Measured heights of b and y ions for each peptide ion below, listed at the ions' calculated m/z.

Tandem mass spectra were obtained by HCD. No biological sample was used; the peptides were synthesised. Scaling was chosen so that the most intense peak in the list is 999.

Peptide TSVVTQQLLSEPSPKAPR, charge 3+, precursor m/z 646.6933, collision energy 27
pico 175.119 intens. 10 y1, pico 189.087 intens. 120 b2, pico 272.172 intens. 30 y2, pico 284.682 intens. 20 y5++, pico 288.155 intens. 200 b3, pico 343.209 intens. 30 y3,
pico 376.724 intens. 80 y7++, pico 387.224 intens. 100 b4, pico 441.246 intens. 20 y8++, pico 484.762 intens. 90 y9++, pico 488.271 intens. 20 b5, pico 541.304 intens. 140 y10++,
pico 568.357 intens. 40 y5, pico 597.846 intens. 150 y11++, pico 616.330 intens. 10 b6, pico 655.389 intens. 10 y6, pico 661.875 intens. 270 y12++, pico 725.904 intens. 220 y13++,
pico 744.389 intens. 20 b7, pico 752.441 intens. 240 y7, pico 776.428 intens. 999 y14++, pico 825.962 intens. 649 y15++, pico 857.473 intens. 20 b8, pico 875.497 intens. 230 y16++,
pico 881.484 intens. 40 y8, pico 882.481 intens. 20 b17++, pico 919.013 intens. 30 y17++, pico 968.516 intens. 120 y9, pico 1081.600 intens. 80 y10, pico 1194.684 intens. 40 y11,
pico 1322.743 intens. 20 y12

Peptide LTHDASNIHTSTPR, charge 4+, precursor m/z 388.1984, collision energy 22
pico 234.116 intens. 40 b4++, pico 272.172 intens. 30 y2, pico 330.498 intens. 20 b9+++, pico 349.683 intens. 50 y6++, pico 373.219 intens. 10 y3, pico 406.225 intens. 20 y7++,
pico 445.885 intens. 80 y12+++, pico 460.251 intens. 40 y4, pico 463.246 intens. 60 y8++, pico 467.225 intens. 30 b4, pico 479.567 intens. 999 y13+++, pico 506.762 intens. 90 y9++,
pico 542.281 intens. 40 y10++, pico 561.299 intens. 80 y5, pico 599.794 intens. 110 y11++, pico 698.358 intens. 20 y6, pico 739.337 intens. 20 b7

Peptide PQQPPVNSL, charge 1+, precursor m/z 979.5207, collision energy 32
pico 226.119 intens. 80 b2, pico 333.177 intens. 10 y3, pico 354.177 intens. 100 b3, pico 451.230 intens. 40 b4, pico 529.298 intens. 70 y5, pico 626.351 intens. 999 y6,
pico 647.351 intens. 40 b6, pico 754.409 intens. 20 y7, pico 761.394 intens. 20 b7